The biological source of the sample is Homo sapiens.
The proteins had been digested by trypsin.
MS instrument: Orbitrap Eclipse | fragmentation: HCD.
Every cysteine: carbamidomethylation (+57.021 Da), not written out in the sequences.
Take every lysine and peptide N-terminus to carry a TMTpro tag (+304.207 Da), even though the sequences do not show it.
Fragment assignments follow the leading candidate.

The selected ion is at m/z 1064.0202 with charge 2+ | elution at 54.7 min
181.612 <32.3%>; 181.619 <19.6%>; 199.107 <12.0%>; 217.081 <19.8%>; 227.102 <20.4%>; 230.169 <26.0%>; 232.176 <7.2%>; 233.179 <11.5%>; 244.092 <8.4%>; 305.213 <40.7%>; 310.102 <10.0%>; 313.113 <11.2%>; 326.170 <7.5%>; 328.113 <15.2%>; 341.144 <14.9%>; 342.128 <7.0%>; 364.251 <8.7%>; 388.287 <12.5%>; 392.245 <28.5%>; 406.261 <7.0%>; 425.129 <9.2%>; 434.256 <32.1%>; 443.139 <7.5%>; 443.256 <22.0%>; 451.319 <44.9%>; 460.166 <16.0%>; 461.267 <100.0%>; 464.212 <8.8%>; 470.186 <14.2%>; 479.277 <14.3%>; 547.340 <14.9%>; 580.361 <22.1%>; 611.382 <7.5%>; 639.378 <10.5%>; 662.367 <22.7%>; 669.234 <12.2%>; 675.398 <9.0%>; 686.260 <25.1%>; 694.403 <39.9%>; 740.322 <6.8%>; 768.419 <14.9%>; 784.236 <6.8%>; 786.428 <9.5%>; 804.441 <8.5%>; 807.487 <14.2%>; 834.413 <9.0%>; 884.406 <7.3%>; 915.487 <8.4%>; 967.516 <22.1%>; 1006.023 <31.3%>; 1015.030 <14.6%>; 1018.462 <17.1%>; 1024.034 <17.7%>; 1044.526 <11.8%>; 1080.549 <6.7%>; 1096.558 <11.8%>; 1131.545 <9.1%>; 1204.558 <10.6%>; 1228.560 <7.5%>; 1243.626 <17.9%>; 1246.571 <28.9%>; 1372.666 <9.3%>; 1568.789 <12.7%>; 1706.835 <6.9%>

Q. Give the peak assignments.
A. 451.319 y1 | 580.361 y2 | 694.403 y3 | 807.487 y4 | 967.516 y5 | 1096.558 y6 | 1243.626 y7 | 1372.666 y8 | 1568.789 y10 | 392.245 b1 | 884.406 b5 | 461.267 b2-H3PO4 | 786.428 b5-H3PO4 | 364.251 a1 | 1015.030 parent-H3PO4^2 | 326.170 int. PVE | 305.213 intact tag

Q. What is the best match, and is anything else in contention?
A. SS(+79.97)PVEFECINEK, secure

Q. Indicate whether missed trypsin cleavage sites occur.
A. Zero missed sites.